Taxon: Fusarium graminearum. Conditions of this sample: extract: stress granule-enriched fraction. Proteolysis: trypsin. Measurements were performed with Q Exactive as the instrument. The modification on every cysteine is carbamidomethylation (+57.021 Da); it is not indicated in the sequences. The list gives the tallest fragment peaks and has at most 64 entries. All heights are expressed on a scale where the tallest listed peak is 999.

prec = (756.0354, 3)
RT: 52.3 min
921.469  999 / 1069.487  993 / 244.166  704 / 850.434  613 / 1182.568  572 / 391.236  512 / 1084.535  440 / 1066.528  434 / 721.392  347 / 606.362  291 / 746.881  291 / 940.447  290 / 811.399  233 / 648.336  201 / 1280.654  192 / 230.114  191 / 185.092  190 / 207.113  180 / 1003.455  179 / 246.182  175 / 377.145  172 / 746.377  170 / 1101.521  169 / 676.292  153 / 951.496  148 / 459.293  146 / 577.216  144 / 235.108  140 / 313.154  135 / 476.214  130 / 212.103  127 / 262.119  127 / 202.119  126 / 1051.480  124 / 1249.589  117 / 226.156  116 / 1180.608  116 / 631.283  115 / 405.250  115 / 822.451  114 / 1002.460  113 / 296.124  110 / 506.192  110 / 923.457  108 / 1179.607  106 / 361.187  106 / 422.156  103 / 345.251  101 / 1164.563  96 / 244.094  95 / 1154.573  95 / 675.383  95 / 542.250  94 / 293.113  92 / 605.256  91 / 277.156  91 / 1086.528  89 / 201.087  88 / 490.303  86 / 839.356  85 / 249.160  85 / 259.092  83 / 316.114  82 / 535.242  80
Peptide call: KYLDQYEELYAEDFNVVK (confidence 0.99)
Chemical formula: C105H152N22O34 | Monoisotopic mass: 2265.0841 Da | Bond coverage: 13 of 17 | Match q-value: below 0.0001 | Precursor neutral mass: 2265.084 Da
Marked peaks: 201.087 internal AE | 207.113 internal YA-CO | 235.108 internal YA | 244.094 internal DQ | 246.182 y2 | 249.160 internal YL-CO | 259.092 internal EE | 262.119 internal FN | 277.156 internal YL | 293.113 internal YE | 316.114 internal AED | 345.251 y3 | 361.187 internal FNV | 377.145 internal DFN | 405.250 b3 | 422.156 internal YEE | 459.293 y4 | 476.214 internal DFNV | 506.192 internal EDFN | 535.242 b8 2+ | 606.362 y5 | 648.336 b5 | 721.392 y6 | 811.399 b6 | 850.434 y7 | 921.469 y8 | 940.447 b7 | 1002.460 b16-NH3 2+ | 1051.480 b8-H2O | 1066.528 y9-H2O | 1069.487 b8 | 1084.535 y9 | 1154.573 a9 | 1164.563 b9-H2O | 1179.607 y10-H2O | 1180.608 y10-H2O 13C | 1182.568 b9
Likely also present: QTTLDEFNAVFPK (2+), giving 230.114 b2 | 244.166 y2 | 391.236 y3 | 490.303 y4 | 675.383 y6 | 822.451 y7 | 951.496 y8 | 1280.654 y11